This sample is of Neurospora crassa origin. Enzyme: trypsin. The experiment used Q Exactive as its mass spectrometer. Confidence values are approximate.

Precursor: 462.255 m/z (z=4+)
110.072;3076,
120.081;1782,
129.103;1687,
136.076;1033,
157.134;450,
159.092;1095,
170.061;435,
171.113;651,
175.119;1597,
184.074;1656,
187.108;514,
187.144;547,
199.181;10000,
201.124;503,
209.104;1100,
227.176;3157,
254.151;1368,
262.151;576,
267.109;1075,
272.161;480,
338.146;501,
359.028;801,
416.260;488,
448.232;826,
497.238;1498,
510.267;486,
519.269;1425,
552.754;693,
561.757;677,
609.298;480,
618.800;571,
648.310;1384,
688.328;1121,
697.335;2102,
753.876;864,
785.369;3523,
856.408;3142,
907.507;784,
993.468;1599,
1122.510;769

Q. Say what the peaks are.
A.
y1 +R: 175.119
y2 +S: 262.151
y3 +W: 448.232
y4 +A: 519.269
y5 +E: 648.310
y6 +H: 785.369
y7 +A: 856.408
y8 +H: 993.468
y8^2: 497.238
y9 +E: 1122.510
y9^2: 561.757
y12^2 +GTI: 697.335
y13^2 +L: 753.876
b2 +IL: 227.176
y9-18^2: 552.754
y10-18^2: 609.298
y12-18^2: 688.328
a2: 199.181
internal LG: 171.113
internal HA: 209.104
internal LGT-18: 254.151
internal EH: 267.109
internal LGT: 272.161
internal EHA: 338.146
immonium H: 110.072
immonium W: 159.092

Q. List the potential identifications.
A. ILLLGTIEHAHEAWSR
Conf.: firm, 99%
Runners-up: nothing close